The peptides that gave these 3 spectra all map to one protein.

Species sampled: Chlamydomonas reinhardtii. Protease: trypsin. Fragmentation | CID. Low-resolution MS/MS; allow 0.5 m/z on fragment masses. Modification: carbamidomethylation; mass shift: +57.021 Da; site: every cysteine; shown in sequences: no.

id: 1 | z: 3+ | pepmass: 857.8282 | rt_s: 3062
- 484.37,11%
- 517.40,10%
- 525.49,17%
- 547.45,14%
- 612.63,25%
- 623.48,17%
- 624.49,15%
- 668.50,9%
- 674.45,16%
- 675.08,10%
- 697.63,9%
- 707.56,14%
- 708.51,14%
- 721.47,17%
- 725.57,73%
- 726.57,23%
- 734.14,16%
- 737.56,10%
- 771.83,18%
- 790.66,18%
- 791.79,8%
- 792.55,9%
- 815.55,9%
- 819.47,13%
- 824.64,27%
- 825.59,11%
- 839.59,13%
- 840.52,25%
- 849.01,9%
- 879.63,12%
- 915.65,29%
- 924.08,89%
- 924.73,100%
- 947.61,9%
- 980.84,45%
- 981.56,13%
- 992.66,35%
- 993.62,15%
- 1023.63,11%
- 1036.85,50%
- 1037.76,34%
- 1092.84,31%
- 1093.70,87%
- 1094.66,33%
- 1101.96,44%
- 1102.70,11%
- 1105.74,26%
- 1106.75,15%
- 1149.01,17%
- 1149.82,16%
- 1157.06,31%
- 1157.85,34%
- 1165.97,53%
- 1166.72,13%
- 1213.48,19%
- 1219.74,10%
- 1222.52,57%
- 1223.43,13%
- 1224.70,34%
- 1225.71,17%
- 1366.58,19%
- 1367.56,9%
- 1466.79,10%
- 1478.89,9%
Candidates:
1. KIQELLPGILNQMGPDSLVHLKK - secure
Fragment assignments:
525.49	y_4
624.49	y_5 +V
737.56	y_6 +L
824.64	y_7 +S
1093.70	y_10 +GPD
547.45	y_10++
1224.70	y_11 +M
1466.79	y_13 +NQ
734.14	y_13++
790.66	y_14++ +L
924.08	y_17++ +PGI
980.84	y_18++ +L
1101.96	y_20++ +EL
1165.97	y_21++ +Q
1222.52	y_22++ +I
815.55	y_22+++
725.57	b_6
879.63	b_8 +PG
992.66	b_9 +I
1105.74	b_10 +L
1219.74	b_11 +N
674.45	b_12++ +Q
1478.89	b_13 +M
1092.84	b_20++
707.56	b_6-H2O
1036.85	y_9 or y_19++
1213.48	b_22++ or y_22-H2O++
726.57	b_6 13C
825.59	y_7 13C
993.62	b_9 13C
1094.66	y_10 13C
1106.75	b_10 13C
1225.71	y_11 13C

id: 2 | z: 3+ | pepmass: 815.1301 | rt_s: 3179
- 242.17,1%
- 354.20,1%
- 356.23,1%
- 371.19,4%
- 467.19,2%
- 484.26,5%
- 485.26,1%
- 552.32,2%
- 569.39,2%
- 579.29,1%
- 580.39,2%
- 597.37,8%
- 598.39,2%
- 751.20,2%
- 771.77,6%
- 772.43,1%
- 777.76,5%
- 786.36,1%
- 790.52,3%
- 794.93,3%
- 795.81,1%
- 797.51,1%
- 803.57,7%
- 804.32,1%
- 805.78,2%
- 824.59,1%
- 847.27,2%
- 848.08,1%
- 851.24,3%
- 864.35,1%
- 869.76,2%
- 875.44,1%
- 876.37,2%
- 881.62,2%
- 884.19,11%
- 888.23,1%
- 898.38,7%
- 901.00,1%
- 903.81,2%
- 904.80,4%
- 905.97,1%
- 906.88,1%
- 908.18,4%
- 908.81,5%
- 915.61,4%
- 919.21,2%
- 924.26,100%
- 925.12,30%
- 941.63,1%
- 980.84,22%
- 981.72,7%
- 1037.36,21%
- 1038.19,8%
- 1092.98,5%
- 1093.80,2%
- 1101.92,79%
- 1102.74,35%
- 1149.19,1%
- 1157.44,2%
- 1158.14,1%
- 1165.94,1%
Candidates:
1. IQELLPGILNQMGPDSLVHLKK - secure
Fragment assignments:
790.52	y_14++
847.27	y_15++ +I
924.26	y_17++ +PG
980.84	y_18++ +L
1037.36	y_19++ +L
1101.92	y_20++ +E
371.19	b_3 +IQE
484.26	b_4 +L
597.37	b_5 +L
467.19	b_4-NH3
569.39	a_5
485.26	b_4 13C
598.39	b_5 13C

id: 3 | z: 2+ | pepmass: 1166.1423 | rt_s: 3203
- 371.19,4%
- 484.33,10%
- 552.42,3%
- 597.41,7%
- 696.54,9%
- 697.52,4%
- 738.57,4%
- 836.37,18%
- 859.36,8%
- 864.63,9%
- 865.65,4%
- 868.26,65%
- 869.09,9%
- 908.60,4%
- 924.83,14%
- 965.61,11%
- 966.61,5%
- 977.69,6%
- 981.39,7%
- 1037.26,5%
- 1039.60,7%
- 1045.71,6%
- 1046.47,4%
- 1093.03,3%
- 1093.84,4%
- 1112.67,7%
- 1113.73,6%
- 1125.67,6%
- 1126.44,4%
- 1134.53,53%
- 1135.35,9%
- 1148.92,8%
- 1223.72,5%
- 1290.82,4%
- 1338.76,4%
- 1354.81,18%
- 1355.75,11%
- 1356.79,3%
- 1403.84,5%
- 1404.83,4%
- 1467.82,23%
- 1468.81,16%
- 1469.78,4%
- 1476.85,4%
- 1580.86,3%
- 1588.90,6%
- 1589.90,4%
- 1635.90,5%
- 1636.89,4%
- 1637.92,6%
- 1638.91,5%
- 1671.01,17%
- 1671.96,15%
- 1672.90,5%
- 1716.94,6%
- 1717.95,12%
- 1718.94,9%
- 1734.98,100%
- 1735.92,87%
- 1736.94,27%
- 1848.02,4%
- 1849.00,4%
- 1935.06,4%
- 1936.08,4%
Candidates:
1. IQELLPGILNQM[Oxidation]GPDSLVHLK - secure
Fragment assignments:
696.54	y_6
908.60	y_8 +PD
965.61	y_9 +G
1112.67	y_10 +M[Oxidation]
1354.81	y_12 +NQ
1467.82	y_13 +L
1580.86	y_14 +I
1637.92	y_15 +G
1734.98	y_16 +P
868.26	y_16++
1848.02	y_17 +L
924.83	y_17++
1045.71	y_19++ +EL
371.19	b_3 +IQE
484.33	b_4 +L
597.41	b_5 +L
864.63	b_8 +PGI
977.69	b_9 +L
1635.90	b_15
1935.06	b_18 +SLV
1223.72	y_11-NH3
1716.94	y_16-H2O
1717.95	y_16-NH3
1338.76	a_12
697.52	y_6 13C
865.65	b_8 13C
966.61	y_9 13C
1113.73	y_10 13C
1355.75	y_12 13C
1468.81	y_13 13C
1636.89	b_15 13C
1638.91	y_15 13C
1718.94	y_16-NH3 13C
1735.92	y_16 13C
1849.00	y_17 13C
1936.08	b_18 13C

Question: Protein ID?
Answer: Nascent polypeptide-associated complex subunit beta (CHLRE_03g213537v5, A8JBX6).

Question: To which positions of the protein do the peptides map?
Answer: KIQELLPGILNQMGPDSLVHLKK (92-114), IQELLPGILNQMGPDSLVHLK (93-113), IQELLPGILNQMGPDSLVHLKK (93-114).

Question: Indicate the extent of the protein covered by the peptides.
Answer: They account for 23 of the protein's 163 residues (14%).